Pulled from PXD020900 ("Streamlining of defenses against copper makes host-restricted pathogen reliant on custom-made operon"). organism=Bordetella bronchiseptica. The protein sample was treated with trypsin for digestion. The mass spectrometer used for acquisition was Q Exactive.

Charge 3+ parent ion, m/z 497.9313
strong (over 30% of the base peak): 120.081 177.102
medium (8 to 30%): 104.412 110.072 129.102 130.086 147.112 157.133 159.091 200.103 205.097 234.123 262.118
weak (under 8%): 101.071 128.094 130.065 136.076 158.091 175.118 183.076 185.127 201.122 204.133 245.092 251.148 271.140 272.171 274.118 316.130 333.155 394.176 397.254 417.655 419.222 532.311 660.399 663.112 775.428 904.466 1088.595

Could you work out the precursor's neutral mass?
Multiplying (m/z − 1.00728) by 3 gives a neutral mass of 1490.772 Da.

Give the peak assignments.
101.071: Imm-Q | 120.081: Imm-F | 129.102: y1-H2O | 130.086: y1-NH3 | 147.112: y1 | 157.133: int AI-CO | 177.102: a2 | 185.127: int AI | 200.103: int AQ | 201.122: int IS | 204.133: y2 | 205.097: b2 | 271.140: int AQA | 419.222: y4 | 532.311: y5 | 660.399: y6 | 775.428: y7 | 904.466: y8 | 1088.595: y10

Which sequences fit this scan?
GFAQAIEDKISQGK
Confidence in the match: firm
Not ruled out: none

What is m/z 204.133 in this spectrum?
The peak at m/z 204.133 is y2: the last 2 residues (GK), charge 1+.